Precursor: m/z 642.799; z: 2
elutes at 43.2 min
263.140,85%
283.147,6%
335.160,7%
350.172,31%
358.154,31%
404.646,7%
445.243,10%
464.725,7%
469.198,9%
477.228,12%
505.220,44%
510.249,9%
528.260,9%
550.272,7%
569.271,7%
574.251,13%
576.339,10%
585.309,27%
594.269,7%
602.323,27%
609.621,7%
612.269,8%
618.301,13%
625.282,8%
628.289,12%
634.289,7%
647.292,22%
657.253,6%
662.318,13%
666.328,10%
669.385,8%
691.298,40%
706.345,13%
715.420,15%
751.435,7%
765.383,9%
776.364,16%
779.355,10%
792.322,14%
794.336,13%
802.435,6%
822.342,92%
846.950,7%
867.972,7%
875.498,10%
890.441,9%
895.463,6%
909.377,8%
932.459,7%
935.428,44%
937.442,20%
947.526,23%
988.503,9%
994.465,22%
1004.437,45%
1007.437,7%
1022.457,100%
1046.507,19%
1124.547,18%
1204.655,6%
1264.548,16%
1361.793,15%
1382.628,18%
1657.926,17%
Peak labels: 263.140 y(2), 350.172 y(3), 358.154 b(3), 445.243 y(4)-H2O, 477.228 a(4), 505.220 b(4), 634.289 precursor-NH3 2+, 691.298 b(5), 822.342 b(6), 935.428 b(7), 994.465 a(8), 1004.437 b(8)-H2O, 1022.457 b(8)
Top candidate: GHYFWMLSPF
Conf.: firm
Mods: none
Calculated monoisotopic mass: 1283.5798 Da
From protein: Proteoglycan 4 (PRG4, Q92954)
Position in protein: 1167-1176
Neutral mass: 1283.583 Da
Peptide ends: one end was not made by the enzyme

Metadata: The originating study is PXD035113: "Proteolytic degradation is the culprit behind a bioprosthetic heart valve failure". Biological source: Homo sapiens. Cleavage enzyme: trypsin. These spectra were measured on maXis.